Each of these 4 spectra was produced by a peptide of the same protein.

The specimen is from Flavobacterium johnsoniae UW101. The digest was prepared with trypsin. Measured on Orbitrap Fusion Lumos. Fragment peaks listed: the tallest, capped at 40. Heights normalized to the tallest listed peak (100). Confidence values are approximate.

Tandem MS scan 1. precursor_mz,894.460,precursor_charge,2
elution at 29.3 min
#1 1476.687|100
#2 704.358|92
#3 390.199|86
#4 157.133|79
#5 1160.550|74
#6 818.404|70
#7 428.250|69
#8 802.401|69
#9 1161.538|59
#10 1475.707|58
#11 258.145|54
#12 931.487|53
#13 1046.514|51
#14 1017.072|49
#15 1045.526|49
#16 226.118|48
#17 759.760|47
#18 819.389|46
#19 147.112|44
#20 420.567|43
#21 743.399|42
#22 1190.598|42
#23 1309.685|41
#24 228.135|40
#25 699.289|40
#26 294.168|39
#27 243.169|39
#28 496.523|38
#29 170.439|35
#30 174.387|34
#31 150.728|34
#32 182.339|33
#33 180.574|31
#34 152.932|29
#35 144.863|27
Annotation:
y1 147.112
y3 390.199
y6 704.358
y7 818.404
y8 931.487
y9 1045.526
y10 1160.550
y13 1475.707
y14(2+) 802.401
b4 428.250
b7 743.399
y2-H2O 258.145
a2 157.133
NL internal 228.135
Peptide candidates:
1. ALKDSLDNLNSNLNEK (0.99)

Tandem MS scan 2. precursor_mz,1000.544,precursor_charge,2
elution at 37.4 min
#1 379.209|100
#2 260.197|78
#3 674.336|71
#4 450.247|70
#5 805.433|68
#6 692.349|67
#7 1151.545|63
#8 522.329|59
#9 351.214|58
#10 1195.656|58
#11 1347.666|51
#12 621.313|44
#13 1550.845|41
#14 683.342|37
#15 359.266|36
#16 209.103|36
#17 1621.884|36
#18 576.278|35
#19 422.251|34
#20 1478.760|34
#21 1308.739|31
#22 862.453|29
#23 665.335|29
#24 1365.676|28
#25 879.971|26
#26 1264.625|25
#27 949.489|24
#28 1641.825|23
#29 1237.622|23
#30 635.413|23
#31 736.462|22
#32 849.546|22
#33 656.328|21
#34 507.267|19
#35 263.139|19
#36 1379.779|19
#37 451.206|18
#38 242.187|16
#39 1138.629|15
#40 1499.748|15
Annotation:
y2 260.197
y3 359.266
y4 522.329
y5 635.413
y6 736.462
y7 849.546
y10 1138.629
y11 1195.656
y12 1308.739
y13 1379.779
y15 1550.845
y16 1621.884
y17(2+) 879.971
b4 379.209
b5 450.247
b6 507.267
b7 621.313
b8 692.349
b9 805.433
b10 862.453
b11 949.489
b13 1151.545
b13(2+) 576.278
b14 1264.625
b15 1365.676
b15(2+) 683.342
b16 1478.760
b17 1641.825
y2-H2O 242.187
b8-H2O 674.336
b15-H2O 1347.666
a4 351.214
a5 422.251
HA internal 209.103
YV internal 263.139
Peptide candidates:
1. AAVHAGNALGSSDLTLYVLK (0.99)

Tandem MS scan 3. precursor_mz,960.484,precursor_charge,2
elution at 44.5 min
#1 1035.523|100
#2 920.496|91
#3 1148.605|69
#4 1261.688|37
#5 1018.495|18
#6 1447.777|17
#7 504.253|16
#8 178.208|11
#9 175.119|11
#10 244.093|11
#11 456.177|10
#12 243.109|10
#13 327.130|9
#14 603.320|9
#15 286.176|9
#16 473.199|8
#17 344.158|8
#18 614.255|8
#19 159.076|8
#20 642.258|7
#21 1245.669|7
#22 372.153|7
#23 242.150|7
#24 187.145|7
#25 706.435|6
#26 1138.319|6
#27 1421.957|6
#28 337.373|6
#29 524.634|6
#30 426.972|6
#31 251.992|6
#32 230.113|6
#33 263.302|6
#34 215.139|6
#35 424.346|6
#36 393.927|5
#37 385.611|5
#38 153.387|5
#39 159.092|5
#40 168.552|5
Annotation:
y1 175.119
y4 504.253
y5 603.320
y8 920.496
y9 1035.523
y10 1148.605
y11 1261.688
y12 1447.777
b2 159.076
b3 230.113
b4 344.158
b5 473.199
y9-NH3 1018.495
b4-NH3 327.130
b5-NH3 456.177
b6-NH3 642.258
GAN internal 243.109
NE internal 244.093
GANE internal 372.153
Imm-W 159.092
Peptide candidates:
1. TGANEWLIDGFLVNTNR (0.99)

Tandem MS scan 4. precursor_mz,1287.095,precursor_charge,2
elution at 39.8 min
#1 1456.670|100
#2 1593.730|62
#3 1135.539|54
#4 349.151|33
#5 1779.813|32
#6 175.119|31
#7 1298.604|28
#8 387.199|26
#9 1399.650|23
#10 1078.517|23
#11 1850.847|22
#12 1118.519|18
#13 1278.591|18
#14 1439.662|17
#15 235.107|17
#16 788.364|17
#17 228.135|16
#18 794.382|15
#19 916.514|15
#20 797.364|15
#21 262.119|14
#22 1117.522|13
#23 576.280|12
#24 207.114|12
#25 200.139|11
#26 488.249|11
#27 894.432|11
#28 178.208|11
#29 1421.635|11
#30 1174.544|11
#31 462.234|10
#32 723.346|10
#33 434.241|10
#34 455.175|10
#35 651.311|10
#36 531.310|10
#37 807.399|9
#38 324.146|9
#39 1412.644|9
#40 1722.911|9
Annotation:
y1 175.119
y3 387.199
y4 488.249
y5 651.311
y7 807.399
y8 894.432
y10 1078.517
y11 1135.539
y12 1298.604
y13 1399.650
y14 1456.670
y15 1593.730
y15(2+) 797.364
y16 1779.813
y17 1850.847
b2 235.107
b3 349.151
b4 462.234
b5 576.280
b6 723.346
b7 794.382
b9 1117.522
b10 1174.544
y11-NH3 1118.519
b12-NH3 1421.635
a2 207.114
a4 434.241
precursor-NH3(2+) 1278.591
NI-CO internal 200.139
NI internal 228.135
FN internal 262.119
WH internal 324.146
Peptide candidates:
1. SFNINFAWHGTYGPSSGVYTPDR (0.99)

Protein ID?
Uncharacterized protein (Fjoh_2052, A5FI92).

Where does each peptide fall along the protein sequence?
ALKDSLDNLNSNLNEK (62-77), TGANEWLIDGFLVNTNR (201-217), SFNINFAWHGTYGPSSGVYTPDR (219-241), AAVHAGNALGSSDLTLYVLK (270-289).

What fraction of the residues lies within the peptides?
76 of the 362 residues, or 21%.